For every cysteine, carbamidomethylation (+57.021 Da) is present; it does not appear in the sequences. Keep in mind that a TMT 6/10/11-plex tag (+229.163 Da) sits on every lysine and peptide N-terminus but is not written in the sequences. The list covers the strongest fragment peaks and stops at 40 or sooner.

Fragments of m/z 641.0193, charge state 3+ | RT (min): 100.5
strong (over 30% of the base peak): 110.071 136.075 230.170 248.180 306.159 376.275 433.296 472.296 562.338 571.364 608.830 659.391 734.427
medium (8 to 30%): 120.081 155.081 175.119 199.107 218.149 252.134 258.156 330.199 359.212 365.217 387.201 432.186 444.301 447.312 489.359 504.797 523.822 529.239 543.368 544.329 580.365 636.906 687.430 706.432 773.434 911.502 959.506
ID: ELVYPPGYNPEGK
Certainty: near certain, 99%
Modifications: only the fixed ones; Formula: C84[13C]8H139N17[15N]2O25; Precursor error: -2.0 ppm; Explained intensity: 66%; Cleavages seen: 9 of 12; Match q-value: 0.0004; Protein: X-ray repair cross-complementing protein 6 (Xrcc6, P23475); Residues: 525-537; Taxon: Mus musculus; Precursor neutral mass: 1920.036 Da
Explained peaks:
- 376.275: y1
- 433.296: y2
- 562.338: y3
- 659.391: y4
- 330.199: y4²⁺
- 773.434: y5
- 359.212: b1
- 472.296: b2
- 571.364: b3
- 734.427: b4
- 544.329: y3-H2O
- 444.301: a2
- 543.368: a3
- 706.432: a4
- 155.081: int(PG)
- 252.134: int(PPG)
- 432.186: int(PGYN)
- 529.239: int(PPGYN)
- 136.075: imm Y
- 230.170: whole tag

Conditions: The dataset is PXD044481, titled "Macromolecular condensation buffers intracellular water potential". Material from Mus musculus was analysed. Digestion of the proteins employed trypsin. Precursors were fragmented using HCD; instrument: Q Exactive.